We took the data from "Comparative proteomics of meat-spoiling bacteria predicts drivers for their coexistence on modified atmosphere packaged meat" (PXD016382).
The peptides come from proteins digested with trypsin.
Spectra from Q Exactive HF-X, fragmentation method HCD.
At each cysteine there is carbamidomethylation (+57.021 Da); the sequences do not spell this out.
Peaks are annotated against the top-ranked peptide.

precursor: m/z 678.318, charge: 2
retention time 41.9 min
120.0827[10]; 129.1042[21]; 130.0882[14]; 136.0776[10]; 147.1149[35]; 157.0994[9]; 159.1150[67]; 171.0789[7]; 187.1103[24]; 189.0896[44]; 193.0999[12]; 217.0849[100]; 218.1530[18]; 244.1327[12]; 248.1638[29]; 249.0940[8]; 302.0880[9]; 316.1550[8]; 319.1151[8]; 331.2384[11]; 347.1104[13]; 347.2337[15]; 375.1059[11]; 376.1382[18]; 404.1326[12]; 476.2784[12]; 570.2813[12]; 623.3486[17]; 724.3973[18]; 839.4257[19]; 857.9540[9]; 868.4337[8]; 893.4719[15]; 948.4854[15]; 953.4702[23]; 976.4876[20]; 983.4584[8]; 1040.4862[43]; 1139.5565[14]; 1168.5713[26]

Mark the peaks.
{"217.0849": "b2", "189.0896": "a2", "1040.4862": "y9", "147.1149": "y1", "129.1042": "y1-18", "976.4876": "y9-64", "218.1530": "y2", "1139.5565": "y10", "130.0882": "y1-17", "570.2813": "y10^2", "331.2384": "y3", "120.0827": "F immonium", "157.0994": "VG internal", "983.4584": "y8", "316.1550": "b3", "868.4337": "y7"}

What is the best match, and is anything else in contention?
1. SEVGDDM(ox)FQLAK, 99%

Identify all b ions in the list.
b2 and b3.

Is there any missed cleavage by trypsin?
No missed cleavages.

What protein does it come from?
Asparagine--tRNA ligase (asnS, A0AAW8RH71, Carnobacterium divergens), residues 51 to 62.

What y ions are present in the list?
y1, y2, y3, y7, y8, y9 and y10.